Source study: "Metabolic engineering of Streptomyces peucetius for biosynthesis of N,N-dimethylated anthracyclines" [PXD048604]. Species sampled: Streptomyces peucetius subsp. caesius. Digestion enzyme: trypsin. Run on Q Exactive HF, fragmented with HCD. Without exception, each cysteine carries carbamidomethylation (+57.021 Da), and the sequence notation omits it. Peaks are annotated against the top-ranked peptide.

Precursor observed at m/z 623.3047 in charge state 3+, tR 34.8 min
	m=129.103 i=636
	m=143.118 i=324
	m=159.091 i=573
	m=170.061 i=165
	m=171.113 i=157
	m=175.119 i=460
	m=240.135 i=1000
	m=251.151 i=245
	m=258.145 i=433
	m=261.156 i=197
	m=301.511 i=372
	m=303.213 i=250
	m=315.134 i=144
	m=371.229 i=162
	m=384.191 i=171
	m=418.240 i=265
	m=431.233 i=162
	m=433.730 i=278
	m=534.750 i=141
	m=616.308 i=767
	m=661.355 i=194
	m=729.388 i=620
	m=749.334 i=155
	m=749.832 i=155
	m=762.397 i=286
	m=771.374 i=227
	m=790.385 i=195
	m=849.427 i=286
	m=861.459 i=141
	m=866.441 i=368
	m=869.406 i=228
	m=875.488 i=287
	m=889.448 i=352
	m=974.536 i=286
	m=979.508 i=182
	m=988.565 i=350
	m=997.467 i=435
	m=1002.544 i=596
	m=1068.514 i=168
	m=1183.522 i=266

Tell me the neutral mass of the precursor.
M = (m/z − 1.00728) × 3 = 1866.892 Da.

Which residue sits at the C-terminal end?
Lysine (K).

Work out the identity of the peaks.
y2 (303.21); y3 (418.24); y6 (771.37); y8 (997.47); y9 (1068.51); y9++ (534.75); y10 (1183.52); y12++ (749.33); b3 (258.15); b4 (371.23); y1-H2O (129.10); y5-H2O (616.31); b3-H2O (240.14); imm. W (159.09); y12++ 13C (749.83)

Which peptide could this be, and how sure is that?
GSLLWQDAPEHTDDRK (firm)

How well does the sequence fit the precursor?
m/z (calc) = 623.3026; error = +3.3 ppm.

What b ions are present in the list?
b3 and b4.